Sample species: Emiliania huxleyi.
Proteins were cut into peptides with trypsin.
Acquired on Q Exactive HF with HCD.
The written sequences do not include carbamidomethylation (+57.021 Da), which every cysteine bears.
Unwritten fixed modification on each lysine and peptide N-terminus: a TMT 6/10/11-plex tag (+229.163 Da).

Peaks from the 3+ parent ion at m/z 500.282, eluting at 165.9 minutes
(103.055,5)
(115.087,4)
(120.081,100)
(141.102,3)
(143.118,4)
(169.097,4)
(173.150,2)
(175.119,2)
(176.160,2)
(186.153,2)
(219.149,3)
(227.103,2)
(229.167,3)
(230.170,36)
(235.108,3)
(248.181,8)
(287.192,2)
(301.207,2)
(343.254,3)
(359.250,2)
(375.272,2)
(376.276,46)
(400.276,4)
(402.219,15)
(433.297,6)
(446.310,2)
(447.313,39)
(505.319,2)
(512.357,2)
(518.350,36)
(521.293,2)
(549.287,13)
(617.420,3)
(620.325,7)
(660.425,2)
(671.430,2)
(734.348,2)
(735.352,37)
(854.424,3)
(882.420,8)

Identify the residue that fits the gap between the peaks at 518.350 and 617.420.
The observed gap, 99.070, agrees with the residue mass of valine (V), 99.068.

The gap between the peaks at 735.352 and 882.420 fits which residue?
The separation is 147.068, consistent with phenylalanine (F) at residue mass 147.068.

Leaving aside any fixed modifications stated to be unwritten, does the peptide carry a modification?
No modification to report.

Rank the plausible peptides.
GDFADFVAAK
Match confidence: 0.99
Could also be: none found

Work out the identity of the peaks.
120.081,immonium F
230.170,cleaved tag
287.192,b1
359.250,y1-17
376.276,y1
402.219,b2
447.313,y2
518.350,y3
521.293,a3
549.287,b3
617.420,y4
620.325,b4
735.352,b5
854.424,a6
882.420,b6

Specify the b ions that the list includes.
b1, b2, b3, b4, b5 and b6.

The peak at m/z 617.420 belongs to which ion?
The ion at m/z 617.420 is y4, corresponding to the last 4 residues (VAAK), charge 1+.